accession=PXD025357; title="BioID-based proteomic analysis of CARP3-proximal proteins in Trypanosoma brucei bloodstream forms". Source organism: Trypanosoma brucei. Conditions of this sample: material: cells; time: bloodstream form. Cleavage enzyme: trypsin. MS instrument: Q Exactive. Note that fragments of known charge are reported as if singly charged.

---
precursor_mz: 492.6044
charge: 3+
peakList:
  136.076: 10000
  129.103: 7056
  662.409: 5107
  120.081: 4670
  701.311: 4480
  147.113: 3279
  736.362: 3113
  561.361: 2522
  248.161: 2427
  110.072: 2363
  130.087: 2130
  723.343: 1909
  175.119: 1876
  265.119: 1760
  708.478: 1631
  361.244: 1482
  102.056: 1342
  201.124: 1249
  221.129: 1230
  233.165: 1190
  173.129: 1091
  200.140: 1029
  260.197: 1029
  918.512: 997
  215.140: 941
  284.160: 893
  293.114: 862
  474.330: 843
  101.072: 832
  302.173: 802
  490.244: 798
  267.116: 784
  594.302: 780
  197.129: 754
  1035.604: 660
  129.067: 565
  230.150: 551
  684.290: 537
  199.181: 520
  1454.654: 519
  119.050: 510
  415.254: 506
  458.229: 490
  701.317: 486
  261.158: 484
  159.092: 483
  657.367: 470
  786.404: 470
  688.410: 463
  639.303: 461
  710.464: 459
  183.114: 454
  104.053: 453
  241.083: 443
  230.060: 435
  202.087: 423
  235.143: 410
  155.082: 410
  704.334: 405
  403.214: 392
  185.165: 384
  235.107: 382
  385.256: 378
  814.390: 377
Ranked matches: {"AKEEQDLTSLITK": "99%"}
Elemental formula: C63H110N16O24; Precursor mass error: +2.4 ppm; Bonds covered: 9 of 12; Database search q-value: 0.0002; From protein: RNA-binding protein, putative (Tb06.4M18.1180, Q584Q1); Order taken from the database: A1-K2, Q5-D6
Assignments: y1-H2O 129.103, y6 662.409, b6 701.311, y1 147.113, y5 561.361, y2 248.161, y1-NH3 130.087, y3 361.244, immonium E 102.056, b2 200.140, int. LTS-H2O 284.160, y4 474.330, immonium Q 101.072, int. LTS 302.173, y2-H2O 230.150, b6-NH3 684.290, int. LTSL 415.254, b4 458.229, a7 786.404, b2-NH3 183.114, b7 814.390